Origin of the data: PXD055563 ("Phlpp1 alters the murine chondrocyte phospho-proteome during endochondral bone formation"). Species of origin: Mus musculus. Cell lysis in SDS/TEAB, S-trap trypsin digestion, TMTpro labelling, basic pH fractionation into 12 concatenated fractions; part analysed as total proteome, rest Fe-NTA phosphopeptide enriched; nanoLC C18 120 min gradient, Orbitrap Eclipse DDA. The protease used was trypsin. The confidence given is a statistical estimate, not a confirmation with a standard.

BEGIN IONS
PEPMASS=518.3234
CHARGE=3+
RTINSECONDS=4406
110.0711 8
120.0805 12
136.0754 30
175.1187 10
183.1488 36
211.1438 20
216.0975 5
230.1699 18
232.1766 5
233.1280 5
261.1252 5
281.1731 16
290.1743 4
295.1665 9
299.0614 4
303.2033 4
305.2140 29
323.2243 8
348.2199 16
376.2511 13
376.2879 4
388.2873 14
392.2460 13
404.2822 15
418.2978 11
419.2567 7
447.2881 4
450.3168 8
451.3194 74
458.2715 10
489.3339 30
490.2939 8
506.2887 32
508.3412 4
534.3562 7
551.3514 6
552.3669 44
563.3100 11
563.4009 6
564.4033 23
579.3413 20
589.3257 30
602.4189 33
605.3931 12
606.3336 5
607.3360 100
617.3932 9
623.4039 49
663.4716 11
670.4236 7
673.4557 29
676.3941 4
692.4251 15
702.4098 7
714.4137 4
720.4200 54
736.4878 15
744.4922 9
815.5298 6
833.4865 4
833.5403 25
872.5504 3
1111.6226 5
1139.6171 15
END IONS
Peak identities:
- y1 +K(tmtpro), 451.32
- y2 +T, 552.37
- y3 +A, 623.40
- y4 +L, 736.49
- y5 +P, 833.54
- b1 +(tmtpro)-S, 392.25
- b2 +N, 506.29
- b3 +T, 607.34
- b4 +L, 720.42
- y2-H2O, 534.36
- y3-H2O, 605.39
- y3-H2O 2+, 303.20
- y5-H2O, 815.53
- b3-H2O, 589.33
- b4-H2O, 702.41
- a3, 579.34
- a4, 692.43
- internal-LP-CO, 183.15
- internal-LP, 211.14
- internal-NT, 216.10
- cleaved tag, 305.21
Leading candidate: (tmtpro)-SNTLPLATK(tmtpro)
Reliability: 99%
Other possibilities: none
Mods: a TMTpro tag on the N-terminus and a TMTpro tag on K9
Matched intensity: 56%
Bonds covered: 8 of 8
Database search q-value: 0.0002
From protein: Periodic tryptophan protein 2 homolog (Pwp2, Q8BU03)
Location: 47-55
Taxon: Mus musculus
Neutral mass: 1551.948 Da
Residues the ladder does not order: none